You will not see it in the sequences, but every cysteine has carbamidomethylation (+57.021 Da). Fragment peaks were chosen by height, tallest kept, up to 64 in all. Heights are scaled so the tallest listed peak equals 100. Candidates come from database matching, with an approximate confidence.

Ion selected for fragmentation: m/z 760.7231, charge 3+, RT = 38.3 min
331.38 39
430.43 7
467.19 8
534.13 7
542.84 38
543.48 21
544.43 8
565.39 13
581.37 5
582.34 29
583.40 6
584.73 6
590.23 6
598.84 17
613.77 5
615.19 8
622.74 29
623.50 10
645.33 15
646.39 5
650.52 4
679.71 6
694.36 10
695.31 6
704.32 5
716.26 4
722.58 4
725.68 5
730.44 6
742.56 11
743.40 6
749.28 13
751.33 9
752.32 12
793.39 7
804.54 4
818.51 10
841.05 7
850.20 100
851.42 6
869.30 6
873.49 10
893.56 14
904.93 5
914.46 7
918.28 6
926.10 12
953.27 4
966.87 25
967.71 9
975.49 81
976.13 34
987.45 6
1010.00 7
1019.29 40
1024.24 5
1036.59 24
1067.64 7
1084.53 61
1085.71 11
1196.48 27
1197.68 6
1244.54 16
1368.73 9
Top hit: DKPLQPTIE[Methyl]CPNDLTNVPSK (highly likely)
Molecular formula: C98H162N26O34S; Mass error: +0.3 ppm; Intensity explained: 70%; Cleavages seen: 12 of 19; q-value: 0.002; Neutral mass: 2279.147 Da; Stretches of unproven order: D1-K2, P3-Q5, P6-T7, D13-L14, T15-N16, S19-K20
Matched peaks: y3 at 331.38 | y6 at 645.33 | y8 at 873.49 | y9 at 987.45 | y10 at 1084.53 | y10 2+ at 542.84 | y11 at 1244.54 | y11 2+ at 622.74 | y12 2+ at 694.36 | y13 2+ at 751.33 | y15 2+ at 850.20 | y18 2+ at 1019.29 | b5 at 582.34 | b8 at 893.56 | b9 at 1036.59 | b10 at 1196.48 | b10 2+ at 598.84 | b12 2+ at 704.32 | b14 2+ at 818.51 | b16 2+ at 926.10 | b17 2+ at 975.49 | b18 2+ at 1024.24 | y11-H2O 2+ at 613.77 | y15-H2O 2+ at 841.05 | y16-H2O 2+ at 904.93 | y18-H2O 2+ at 1010.00 | b5-NH3 at 565.39 | b5 M+1 at 583.40 | y6 M+1 at 646.39 | y10 M+1 at 1085.71 | b10 M+1 at 1197.68

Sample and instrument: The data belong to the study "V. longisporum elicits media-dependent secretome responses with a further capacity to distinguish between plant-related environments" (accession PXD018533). This sample is of Verticillium longisporum origin. Supernatant proteins precipitated with TCA/acetone, separated by 12% SDS-PAGE, lanes cut into ten slices, in-gel trypsin digestion; C18 PepMap nano-LC with LTQ Velos Pro MS/MS; Proteome Discoverer Sequest/Mascot search, spectral counting. Conditions of this sample: strain: Vl43; material: culture supernatant (exoproteome); medium: simulated xylem medium; time: 4 days in test medium after 4 days pre-culture. The enzyme used for digestion was trypsin. Tandem mass spectra were obtained on LTQ Orbitrap Velos by means of CID fragmentation. MS2 resolution: low (0.5 m/z tolerance).